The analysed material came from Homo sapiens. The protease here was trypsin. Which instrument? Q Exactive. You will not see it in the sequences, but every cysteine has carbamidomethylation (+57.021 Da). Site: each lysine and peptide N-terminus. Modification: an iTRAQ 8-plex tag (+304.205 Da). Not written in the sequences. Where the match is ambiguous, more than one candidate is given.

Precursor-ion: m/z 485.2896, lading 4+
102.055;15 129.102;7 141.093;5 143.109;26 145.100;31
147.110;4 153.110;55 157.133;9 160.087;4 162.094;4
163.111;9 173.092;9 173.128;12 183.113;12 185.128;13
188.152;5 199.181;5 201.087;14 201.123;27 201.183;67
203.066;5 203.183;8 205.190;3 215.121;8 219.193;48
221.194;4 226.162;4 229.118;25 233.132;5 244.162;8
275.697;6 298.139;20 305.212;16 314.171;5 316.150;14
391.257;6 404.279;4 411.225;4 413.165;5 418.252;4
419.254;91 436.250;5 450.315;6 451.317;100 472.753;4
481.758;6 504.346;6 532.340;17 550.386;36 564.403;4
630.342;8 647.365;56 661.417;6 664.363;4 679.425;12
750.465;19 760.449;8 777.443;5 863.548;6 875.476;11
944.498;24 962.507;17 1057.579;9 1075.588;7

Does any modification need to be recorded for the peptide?
Negative.

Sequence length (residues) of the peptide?
It has 12 residues.

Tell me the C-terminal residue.
K, lysine.

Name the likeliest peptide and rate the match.
NLDLDSIIAEVK (0.99)

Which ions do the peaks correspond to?
| m/z | ion |
|---|---|
| 102.055 | imm(E) |
| 157.133 | internal-IA-CO |
| 173.092 | internal-AE-CO |
| 173.128 | internal-SI-CO |
| 183.113 | internal-SI-H2O |
| 185.128 | internal-IA |
| 201.087 | internal-AE |
| 201.123 | internal-SI |
| 203.066 | internal-DS |
| 226.162 | y1^2 |
| 229.118 | internal-LD |
| 275.697 | y2^2 |
| 298.139 | internal-LDS-H2O |
| 305.212 | cleaved tag |
| 314.171 | internal-IAE |
| 316.150 | internal-LDS |
| 391.257 | a1 |
| 419.254 | b1 |
| 451.317 | y1 |
| 504.346 | a2 |
| 532.340 | b2 |
| 550.386 | y2 |
| 630.342 | b3-NH3 |
| 647.365 | b3 |
| 661.417 | y3-H2O |
| 679.425 | y3 |
| 750.465 | y4 |
| 760.449 | b4 |
| 863.548 | y5 |
| 875.476 | b5 |
| 944.498 | b6-H2O |
| 962.507 | b6 |
| 1057.579 | b7-H2O |
| 1075.588 | b7 |

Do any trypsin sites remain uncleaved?
There are none.

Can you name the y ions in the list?
y1, y2, y3, y4 and y5.

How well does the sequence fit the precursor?
Expected m/z 485.2896; deviation -0.1 ppm.

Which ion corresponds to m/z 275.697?
Ion: y2^2. m/z: 275.697. Corresponds to the last 2 residues (VK), charge 2+.